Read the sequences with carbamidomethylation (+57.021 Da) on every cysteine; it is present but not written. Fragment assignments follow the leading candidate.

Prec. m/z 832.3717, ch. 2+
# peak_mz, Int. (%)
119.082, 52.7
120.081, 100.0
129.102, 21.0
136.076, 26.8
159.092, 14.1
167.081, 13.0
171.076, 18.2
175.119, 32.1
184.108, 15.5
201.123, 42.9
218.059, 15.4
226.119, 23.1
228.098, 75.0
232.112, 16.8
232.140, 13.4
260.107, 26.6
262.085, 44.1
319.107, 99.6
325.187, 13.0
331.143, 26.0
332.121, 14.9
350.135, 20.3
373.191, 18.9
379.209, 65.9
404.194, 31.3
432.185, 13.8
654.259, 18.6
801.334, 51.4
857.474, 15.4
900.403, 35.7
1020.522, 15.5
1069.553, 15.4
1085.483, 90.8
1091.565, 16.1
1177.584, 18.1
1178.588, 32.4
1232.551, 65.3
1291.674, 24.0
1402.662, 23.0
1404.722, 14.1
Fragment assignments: {"y1": 175.119, "y2": 232.140, "y3": 379.209, "y6": 801.334, "y7": 900.403, "y9": 1085.483, "y10": 1232.551, "y12": 1402.662, "b2": 262.085, "b3": 319.107, "CG internal": 218.059, "CGL internal": 331.143, "F immonium": 120.081}
What it could be: {"TCGLFGQVFCDFGR": "almost certain, 99%"}
Formula: C73H106N20O21S2 | Theoretical neutral mass: 1662.7283 Da | Explained intensity: 51% | Cleavages seen: 9 of 13 | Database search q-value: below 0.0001 | From protein: E1 ubiquitin-activating enzyme (EmuJ_000711500, A0A068Y8K3) | Protein positions: 187-200 | Organism: Echinococcus multilocularis | Neutral mass: 1662.729 Da | Order not shown by the fragments: T1-C2, G6-Q7, F9-D11

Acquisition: Sample species: Echinococcus multilocularis. Conditions of this sample: material: metacestode vesicle tissue; method: nanoLC C18, Q Exactive, data-dependent label-free. Digestion enzyme: trypsin. Peptide fragmentation: HCD.